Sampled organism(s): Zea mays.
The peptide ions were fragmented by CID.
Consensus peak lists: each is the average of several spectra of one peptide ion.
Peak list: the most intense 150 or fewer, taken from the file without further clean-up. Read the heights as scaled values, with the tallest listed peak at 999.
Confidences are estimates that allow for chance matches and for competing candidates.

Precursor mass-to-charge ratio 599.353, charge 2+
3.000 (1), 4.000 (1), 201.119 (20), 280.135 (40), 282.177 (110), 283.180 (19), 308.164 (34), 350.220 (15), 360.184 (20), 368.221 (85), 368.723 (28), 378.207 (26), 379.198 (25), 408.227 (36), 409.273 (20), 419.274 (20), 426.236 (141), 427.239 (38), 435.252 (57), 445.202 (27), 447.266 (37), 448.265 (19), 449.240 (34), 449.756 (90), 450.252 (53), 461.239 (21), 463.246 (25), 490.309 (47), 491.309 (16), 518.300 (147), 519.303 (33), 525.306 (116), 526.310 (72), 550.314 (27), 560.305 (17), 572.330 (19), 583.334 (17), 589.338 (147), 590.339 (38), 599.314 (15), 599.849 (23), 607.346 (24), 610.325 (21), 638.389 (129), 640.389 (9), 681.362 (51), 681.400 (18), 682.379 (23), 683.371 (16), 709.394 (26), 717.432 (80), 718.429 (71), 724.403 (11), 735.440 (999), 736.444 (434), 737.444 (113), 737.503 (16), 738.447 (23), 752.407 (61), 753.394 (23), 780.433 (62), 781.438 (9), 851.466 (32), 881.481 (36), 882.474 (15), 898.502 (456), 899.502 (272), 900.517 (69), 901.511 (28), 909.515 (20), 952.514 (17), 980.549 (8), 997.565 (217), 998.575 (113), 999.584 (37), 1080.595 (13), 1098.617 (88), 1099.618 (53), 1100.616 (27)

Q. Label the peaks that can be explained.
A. 426.236 y4, 525.306 y5, 638.389 y6, 735.440 y7, 368.221 y7++, 898.502 y8, 449.756 y8++, 997.565 y9, 1098.617 y10, 201.119 b2, 463.246 b4, 560.305 b5, 909.515 b8, 980.549 b9, 408.227 y4-H2O, 881.481 y8-NH3, 1080.595 y10-H2O, 282.177 b3-H2O, 435.252 a4, 280.135 internal-HAA, 308.164 internal-VHA, 360.184 internal-VYP, 379.198 internal-VHAA, 447.266 internal-PLVH, 461.239 internal-TVYP, 518.300 internal-PLVHA, 589.338 internal-PLVHAA, 283.180 b3-H2O isotope, 368.723 y7++ isotope, 427.239 y4 isotope, 448.265 internal-PLVH isotope, 450.252 y8++ isotope, 519.303 internal-PLVHA isotope, 526.310 y5 isotope, 590.339 internal-PLVHAA isotope, 736.444 y7 isotope, 737.444 y7 2nd isotope, 738.447 y7 3rd isotope, 882.474 y8-NH3 isotope, 899.502 y8 isotope, 900.517 y8 2nd isotope, 901.511 y8 3rd isotope, 998.575 y9 isotope, 999.584 y9 2nd isotope, 1099.618 y10 isotope, 1100.616 y10 2nd isotope

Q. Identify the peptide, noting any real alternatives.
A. {"VTVYPLVHAAK": "very high, 99%"}